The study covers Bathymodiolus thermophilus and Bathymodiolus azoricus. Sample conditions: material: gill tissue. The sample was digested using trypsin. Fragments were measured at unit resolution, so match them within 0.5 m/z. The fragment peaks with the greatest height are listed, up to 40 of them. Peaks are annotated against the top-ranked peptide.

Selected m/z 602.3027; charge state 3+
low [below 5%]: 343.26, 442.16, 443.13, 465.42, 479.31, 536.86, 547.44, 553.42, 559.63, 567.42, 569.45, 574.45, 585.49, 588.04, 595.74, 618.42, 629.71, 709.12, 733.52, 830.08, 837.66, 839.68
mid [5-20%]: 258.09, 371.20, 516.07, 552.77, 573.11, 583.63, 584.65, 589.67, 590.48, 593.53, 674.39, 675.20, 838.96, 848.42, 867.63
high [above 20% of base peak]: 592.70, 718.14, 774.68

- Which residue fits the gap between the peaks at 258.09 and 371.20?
  The distance between the peaks is 113.11, which fits the residue mass of leucine or isoleucine (L/I), 113.08.

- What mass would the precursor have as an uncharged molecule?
  The value is 1803.886 Da, the product of (m/z − 1.00728) and 3.

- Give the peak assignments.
  * 258.09 = b3
* 371.20 = b4
* 536.86 = b10 2+
* 547.44 = y5
* 618.42 = y6
* 674.39 = y12 2+
* 718.14 = y13 2+
* 733.52 = y7
* 774.68 = y14 2+
* 838.96 = y15 2+
* 848.42 = y8
* 867.63 = y16 2+

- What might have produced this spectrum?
  1. AGEISEDRVDDASTVLK | 99%